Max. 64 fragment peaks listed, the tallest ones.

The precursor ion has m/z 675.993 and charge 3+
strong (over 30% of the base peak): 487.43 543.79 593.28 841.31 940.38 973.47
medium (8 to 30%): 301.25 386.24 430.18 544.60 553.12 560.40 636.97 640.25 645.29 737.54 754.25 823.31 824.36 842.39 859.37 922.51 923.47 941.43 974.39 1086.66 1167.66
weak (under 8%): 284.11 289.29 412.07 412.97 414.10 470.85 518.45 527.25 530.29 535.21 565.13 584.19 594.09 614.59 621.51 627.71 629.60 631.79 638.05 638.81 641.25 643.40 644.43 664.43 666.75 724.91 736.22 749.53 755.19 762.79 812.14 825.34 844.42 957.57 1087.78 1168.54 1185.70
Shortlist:
1. [+229.1629]-SENIWNIVSNSS[+79.9663]PNR (confidence 98%)
Molecular formula: C80[13C]4H134N24[15N]O31P; Theoretical neutral mass: 2024.9520 Da; Intensity explained: 75%; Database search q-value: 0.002; Protein: BcDNA.LD24702 (spd-2, Q9VV79); Residues: 300-314; Protein's organism: Drosophila melanogaster; Neutral mass: 2024.957 Da; Residues the ladder does not order: S1-N3, I4-W5, P13-R15
Fragment ions: y(3) 386.24; b(5)²⁺ 430.18; y(8)²⁺ 470.85; b(6)²⁺ 487.43; y(9)²⁺ 527.25; b(7)²⁺ 543.79; y(4) 553.12; b(3) 560.40; b(8)²⁺ 593.28; b(9)²⁺ 636.97; y(5) 640.25; y(5) isotope 641.25; a(4) 645.29; y(6)-H2O 736.22; b(11)²⁺ 737.54; y(6) 754.25; y(6) isotope 755.19; y(7)-H2O 823.31; y(7) 841.31; b(5) 859.37; y(8) 940.38; y(8) isotope 941.43; b(6) 973.47; b(6) isotope 974.39; b(7) 1086.66; b(7) isotope 1087.78; b(8)-H2O or y(10) 1167.66; b(8) 1185.70

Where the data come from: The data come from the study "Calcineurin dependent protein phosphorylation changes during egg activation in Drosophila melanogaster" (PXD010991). This one is from Drosophila melanogaster. 500-600 oocytes or eggs homogenized, alkylated, acetone-precipitated, trypsin digested, TMT10plex labelled, pooled; high-pH reversed-phase fractionation or TiO2 phosphopeptide enrichment; nanoLC C18 on Orbitrap Fusion, HCD MS2 (global) or MSA SPS-MS3 / neutral-loss-triggered MS3 (phospho). Proteolytic enzyme: trypsin. Analysis was carried out on Orbitrap Fusion. Low-resolution MS/MS; allow 0.5 m/z on fragment masses.